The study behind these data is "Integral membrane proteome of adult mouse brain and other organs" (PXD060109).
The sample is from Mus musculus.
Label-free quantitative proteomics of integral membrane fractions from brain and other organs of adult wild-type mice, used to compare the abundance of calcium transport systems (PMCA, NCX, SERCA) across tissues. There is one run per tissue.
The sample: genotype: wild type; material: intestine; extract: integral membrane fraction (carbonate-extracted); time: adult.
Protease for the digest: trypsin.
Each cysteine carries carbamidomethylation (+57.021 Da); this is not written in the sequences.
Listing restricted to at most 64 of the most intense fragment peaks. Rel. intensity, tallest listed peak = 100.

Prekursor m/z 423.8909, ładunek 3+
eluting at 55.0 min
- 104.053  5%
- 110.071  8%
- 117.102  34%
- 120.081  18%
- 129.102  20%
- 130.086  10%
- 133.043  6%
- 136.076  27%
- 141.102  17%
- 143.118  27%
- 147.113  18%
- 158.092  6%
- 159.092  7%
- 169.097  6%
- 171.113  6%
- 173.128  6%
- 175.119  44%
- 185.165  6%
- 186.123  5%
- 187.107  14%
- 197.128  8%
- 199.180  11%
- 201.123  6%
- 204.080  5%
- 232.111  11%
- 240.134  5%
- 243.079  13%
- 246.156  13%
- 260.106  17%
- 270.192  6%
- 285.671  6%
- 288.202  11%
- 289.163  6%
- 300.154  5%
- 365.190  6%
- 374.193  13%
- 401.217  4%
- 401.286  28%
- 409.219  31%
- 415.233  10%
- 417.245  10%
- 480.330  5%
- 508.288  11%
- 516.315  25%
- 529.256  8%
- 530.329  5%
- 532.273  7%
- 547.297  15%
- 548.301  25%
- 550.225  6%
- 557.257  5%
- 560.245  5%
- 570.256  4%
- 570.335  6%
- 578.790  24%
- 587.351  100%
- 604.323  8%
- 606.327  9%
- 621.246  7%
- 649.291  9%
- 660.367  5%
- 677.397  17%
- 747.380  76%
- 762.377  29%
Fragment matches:
mz,ion
175.119,y1
246.156,y2
409.219,y3
508.288,y4
529.256,y8(2+)
578.790,y9(2+)
762.377,b6
158.092,y1-17
185.165,a2
550.225,internal RDYD
136.076,imm Y
Possible sequences:
  IVRDYDVYAR, probability 99%
PTMs: none
Calculated mass: 1268.6513 Da
Share of listed intensity explained: 22%
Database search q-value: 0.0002
Neutral mass: 1268.651 Da
Residues whose order the peaks leave open: R3-D6